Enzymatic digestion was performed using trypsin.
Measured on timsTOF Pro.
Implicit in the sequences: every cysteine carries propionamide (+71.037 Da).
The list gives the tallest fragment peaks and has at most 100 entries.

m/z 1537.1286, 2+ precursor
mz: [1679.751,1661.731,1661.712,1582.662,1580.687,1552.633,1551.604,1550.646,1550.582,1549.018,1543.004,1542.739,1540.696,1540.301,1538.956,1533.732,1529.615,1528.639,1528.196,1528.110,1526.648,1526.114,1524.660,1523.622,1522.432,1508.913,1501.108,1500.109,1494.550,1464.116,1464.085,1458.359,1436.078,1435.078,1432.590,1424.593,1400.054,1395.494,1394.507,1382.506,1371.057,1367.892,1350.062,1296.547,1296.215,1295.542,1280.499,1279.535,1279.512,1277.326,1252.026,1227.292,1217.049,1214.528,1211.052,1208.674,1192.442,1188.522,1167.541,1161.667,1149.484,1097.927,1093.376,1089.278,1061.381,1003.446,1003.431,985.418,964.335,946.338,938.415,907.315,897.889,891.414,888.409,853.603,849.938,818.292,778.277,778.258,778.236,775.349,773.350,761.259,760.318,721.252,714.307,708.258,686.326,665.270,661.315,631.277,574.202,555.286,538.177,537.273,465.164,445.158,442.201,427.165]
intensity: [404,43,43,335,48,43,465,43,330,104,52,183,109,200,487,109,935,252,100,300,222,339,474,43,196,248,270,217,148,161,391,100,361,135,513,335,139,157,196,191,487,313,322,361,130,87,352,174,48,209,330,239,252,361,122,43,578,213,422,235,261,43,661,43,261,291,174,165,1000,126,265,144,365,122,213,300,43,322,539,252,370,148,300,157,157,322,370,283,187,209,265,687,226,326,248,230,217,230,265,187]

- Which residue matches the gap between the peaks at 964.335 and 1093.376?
  The difference is 129.041, which corresponds to glutamate (E), residue mass 129.043.

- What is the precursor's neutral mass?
  Evaluating 2 × (m/z − 1.00728) gives 3072.243 Da.

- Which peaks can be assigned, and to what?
  964.335 (y9), 631.277 (b6), 1093.376 (y10), 1192.442 (y11), 778.277 (y7), 1679.751 (b15), 1464.085 (y27-NH3++), 897.889 (b16++), 1424.593 (b12), 1550.582 (y15), 721.252 (y6), 1528.110 (prec-H2O++), 1003.446 (b9), 1149.484 (b10-NH3), 1528.639 (prec-NH3++), 445.158 (y4-H2O), 574.202 (y5-H2O), 888.409 (b8), 1394.507 (y13), 985.418 (b9-H2O), 760.318 (b7), 907.315 (y8), 946.338 (y9-H2O), 1295.542 (b11), 1580.687 (b14), 1661.731 (b15-H2O)

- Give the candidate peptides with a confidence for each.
  EDMAALEKDYEEVGVDSVEGEGEEEGEE (prob. 0.99)

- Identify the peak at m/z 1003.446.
  The signal at m/z 1003.446 corresponds to b9, namely the first 9 residues (EDMAALEKD), charge 1+.

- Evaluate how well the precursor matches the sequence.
  That is an error of +0.8 ppm, since the calculated m/z is 1537.1273.

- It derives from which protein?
  Tubulin alpha-1A chain (TUBA1A, Q71U36), residues 423 to 450 (other genes whose proteins hold it: 1).